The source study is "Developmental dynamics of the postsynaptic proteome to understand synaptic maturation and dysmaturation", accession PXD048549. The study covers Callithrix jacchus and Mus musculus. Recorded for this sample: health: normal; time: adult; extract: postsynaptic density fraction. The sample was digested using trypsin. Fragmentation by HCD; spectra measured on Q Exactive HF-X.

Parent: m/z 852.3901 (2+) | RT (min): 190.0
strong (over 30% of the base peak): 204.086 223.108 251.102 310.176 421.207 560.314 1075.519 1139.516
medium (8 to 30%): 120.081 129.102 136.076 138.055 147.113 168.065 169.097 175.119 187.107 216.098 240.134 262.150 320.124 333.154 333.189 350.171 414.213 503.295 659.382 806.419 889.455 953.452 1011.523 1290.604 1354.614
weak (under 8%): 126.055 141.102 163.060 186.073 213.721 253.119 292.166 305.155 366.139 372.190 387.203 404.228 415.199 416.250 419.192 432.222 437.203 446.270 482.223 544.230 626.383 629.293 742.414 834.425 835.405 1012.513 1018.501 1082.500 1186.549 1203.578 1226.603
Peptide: SYVSQGEM(+15.99)M(+15.99)VGGLASR
P(correct): 0.99
Formula: C69H114N20O26S2 | Calculated mass: 1702.7655 Da | Error: +0.1 ppm | Explained intensity: 55% | Bond coverage: 14 of 15 | Source protein: Glial fibrillary acidic protein (GFAP, A0A8I3WB40) | Organism: Callithrix jacchus | Order not fixed by the main ion series: S1-Y2
Assignments: 136.08: imm. Y, 169.10: internal VS-H2O, 175.12: y1, 187.11: internal VS, 216.10: internal SQ, 223.11: a2, 251.10: b2, 262.15: y2, 333.19: y3, 350.17: b3, 372.19: internal VSQG, 419.19: b4-H2O, 437.20: b4, 446.27: y4, 503.30: y5, 560.31: y6, 659.38: y7, 806.42: y8, 889.46: y9-CH4SO, 953.45: y9, 1018.50: y10-CH4SO, 1075.52: y11-CH4SO, 1082.50: y10, 1139.52: y11, 1203.58: y12-CH4SO, 1290.60: y13-CH4SO, 1354.61: y13